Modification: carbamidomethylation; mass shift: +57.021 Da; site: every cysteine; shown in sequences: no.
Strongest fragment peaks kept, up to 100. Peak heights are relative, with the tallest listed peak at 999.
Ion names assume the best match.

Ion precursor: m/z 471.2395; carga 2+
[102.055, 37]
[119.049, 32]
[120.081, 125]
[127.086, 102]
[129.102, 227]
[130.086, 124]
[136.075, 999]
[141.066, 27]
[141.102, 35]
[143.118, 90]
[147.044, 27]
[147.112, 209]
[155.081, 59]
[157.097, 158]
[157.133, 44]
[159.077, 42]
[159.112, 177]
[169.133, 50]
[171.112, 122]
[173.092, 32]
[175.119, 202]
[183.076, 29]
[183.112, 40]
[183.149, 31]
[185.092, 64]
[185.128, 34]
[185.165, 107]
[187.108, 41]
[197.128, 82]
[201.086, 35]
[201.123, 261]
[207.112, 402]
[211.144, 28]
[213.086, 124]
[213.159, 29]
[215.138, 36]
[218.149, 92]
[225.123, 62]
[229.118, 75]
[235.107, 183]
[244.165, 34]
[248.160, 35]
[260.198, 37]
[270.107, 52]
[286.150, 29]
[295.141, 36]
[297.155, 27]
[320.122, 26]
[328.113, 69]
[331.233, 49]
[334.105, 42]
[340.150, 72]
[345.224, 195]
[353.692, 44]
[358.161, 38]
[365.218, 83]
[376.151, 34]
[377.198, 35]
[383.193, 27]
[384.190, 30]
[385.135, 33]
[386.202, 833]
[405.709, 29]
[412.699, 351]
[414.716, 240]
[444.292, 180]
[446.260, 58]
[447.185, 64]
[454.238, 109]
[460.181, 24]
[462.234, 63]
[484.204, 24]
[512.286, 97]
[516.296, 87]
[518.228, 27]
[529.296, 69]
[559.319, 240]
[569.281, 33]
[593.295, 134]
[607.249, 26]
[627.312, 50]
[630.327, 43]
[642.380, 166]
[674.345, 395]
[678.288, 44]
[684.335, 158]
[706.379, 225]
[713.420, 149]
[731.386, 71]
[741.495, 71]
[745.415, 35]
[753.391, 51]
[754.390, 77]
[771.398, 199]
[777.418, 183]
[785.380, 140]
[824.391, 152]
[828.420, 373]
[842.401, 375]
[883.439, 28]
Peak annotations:
m/z 842.401: y8+
m/z 412.699: y8-H2O++
m/z 201.123: y2-NH3+
m/z 129.102: a2+
m/z 147.112: y1+
m/z 157.097: b2+
m/z 684.335: y6+
m/z 824.391: y8-H2O+
m/z 785.380: y7+
m/z 120.081: Imm-F
m/z 130.086: y1-NH3+
m/z 512.286: y4+
m/z 218.149: y2+
m/z 365.218: y3+
m/z 462.234: prec-H2O++
m/z 627.312: y5+
m/z 384.190: y7-H2O++
m/z 297.155: b4-H2O+
m/z 320.122: internal GDF
Top hit: VGTGDFFAK, probability 99%
Theoretical neutral mass: 940.4654 Da; Mass error: -1.0 ppm; Bond coverage: 8 of 8; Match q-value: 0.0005; Precursor neutral mass: 940.464 Da
Apparently also in the isolation window: LGPDDVGLR [z=2] - b2+ 171.112, y1+ 175.119, y3+ 345.224, b4+ 383.193, y4+ 444.292, y5+ 559.319, y6+ 674.345, y7+ 771.398, y8+ 828.420

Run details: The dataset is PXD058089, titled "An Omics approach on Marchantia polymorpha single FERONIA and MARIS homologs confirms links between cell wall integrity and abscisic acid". Sample source (organism): Marchantia polymorpha. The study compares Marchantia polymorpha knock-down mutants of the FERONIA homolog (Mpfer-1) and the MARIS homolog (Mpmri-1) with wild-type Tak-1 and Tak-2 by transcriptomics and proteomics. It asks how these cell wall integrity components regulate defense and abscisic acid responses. Sample details: run type: fraction series; material: thallus with rhizoids; pooled conditions: Tak-1, Tak-2, Mpfer-1, Mpmri-1; extract: strong cation exchange fractionation; fraction: SCX fraction 5. The proteins were cleaved with trypsin. Instrument = Q Exactive Plus; fragmentation = HCD.